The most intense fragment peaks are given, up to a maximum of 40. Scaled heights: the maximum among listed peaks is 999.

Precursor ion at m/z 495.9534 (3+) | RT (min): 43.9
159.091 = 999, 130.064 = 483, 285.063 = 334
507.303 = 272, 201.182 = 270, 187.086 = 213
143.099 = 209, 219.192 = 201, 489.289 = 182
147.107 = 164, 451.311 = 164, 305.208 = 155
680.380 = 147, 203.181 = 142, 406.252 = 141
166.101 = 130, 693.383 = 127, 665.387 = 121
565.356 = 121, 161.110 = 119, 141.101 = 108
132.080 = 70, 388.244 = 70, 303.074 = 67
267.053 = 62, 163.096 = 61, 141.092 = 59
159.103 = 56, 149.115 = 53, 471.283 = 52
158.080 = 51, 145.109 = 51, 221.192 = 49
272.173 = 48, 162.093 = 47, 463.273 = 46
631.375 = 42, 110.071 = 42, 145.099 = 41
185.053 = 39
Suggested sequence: [iTRAQ8plex]-TTWLDNK[iTRAQ8plex]
Confidence: very strong
Modified residues: an iTRAQ 8-plex tag on the N-terminus and an iTRAQ 8-plex tag on K7 | Theoretical neutral mass: 1484.8449 Da | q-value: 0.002 | Observed mass: 1484.838 Da
Annotated peaks: 159.091 imm. W, 507.303 b2, 489.289 b2-18, 451.311 y1, 305.208 whole tag, 680.380 y3, 406.252 b1, 693.383 b3, 665.387 a3, 565.356 y2

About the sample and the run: The sample originates from Drosophila melanogaster. The enzyme used for digestion was trypsin. The measurements used Q Exactive HF as the mass spectrometer and HCD for fragmentation.